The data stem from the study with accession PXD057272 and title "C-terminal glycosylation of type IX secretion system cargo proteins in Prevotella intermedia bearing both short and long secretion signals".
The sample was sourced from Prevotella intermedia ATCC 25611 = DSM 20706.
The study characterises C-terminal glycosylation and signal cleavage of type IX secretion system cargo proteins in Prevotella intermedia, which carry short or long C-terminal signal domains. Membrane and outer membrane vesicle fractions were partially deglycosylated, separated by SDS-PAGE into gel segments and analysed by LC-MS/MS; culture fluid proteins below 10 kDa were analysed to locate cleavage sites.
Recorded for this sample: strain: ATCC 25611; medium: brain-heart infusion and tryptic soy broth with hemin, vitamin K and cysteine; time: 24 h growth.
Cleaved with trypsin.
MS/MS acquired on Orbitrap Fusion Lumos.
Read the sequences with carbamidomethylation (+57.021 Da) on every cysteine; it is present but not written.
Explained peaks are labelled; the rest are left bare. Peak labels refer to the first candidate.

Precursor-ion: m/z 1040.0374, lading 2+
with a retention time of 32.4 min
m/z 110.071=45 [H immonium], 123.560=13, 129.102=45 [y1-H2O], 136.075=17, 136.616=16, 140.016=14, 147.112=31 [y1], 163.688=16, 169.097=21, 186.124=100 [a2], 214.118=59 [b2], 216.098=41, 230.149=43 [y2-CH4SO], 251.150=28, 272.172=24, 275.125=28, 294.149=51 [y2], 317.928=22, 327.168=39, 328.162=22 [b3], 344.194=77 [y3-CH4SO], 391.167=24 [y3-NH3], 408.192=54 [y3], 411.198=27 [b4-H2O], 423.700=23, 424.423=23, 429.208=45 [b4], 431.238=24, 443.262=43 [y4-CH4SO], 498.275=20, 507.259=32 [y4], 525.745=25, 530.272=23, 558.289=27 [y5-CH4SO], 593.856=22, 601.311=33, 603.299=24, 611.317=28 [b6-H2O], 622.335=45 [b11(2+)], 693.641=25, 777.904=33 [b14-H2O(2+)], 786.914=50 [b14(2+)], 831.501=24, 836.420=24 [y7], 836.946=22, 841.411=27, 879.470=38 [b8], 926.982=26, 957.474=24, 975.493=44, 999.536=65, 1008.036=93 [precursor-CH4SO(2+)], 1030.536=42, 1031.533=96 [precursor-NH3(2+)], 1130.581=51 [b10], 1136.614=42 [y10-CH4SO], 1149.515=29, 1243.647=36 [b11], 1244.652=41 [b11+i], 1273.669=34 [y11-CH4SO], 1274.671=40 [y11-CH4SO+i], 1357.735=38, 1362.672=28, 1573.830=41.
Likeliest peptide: NVNTLSLHHNLLTDVNM[+15.9949]K, very high, 99%
Modified residues: oxidation on M17 | Formula: C88H147N27O29S | Calculated monoisotopic mass: 2078.0579 Da | Mass error: +1.1 ppm | Matched intensity: 60% | Bonds covered: 10 of 17 | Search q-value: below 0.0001 | Order not shown by the fragments: N1-V2, L5-H8, H9-N10, L12-D14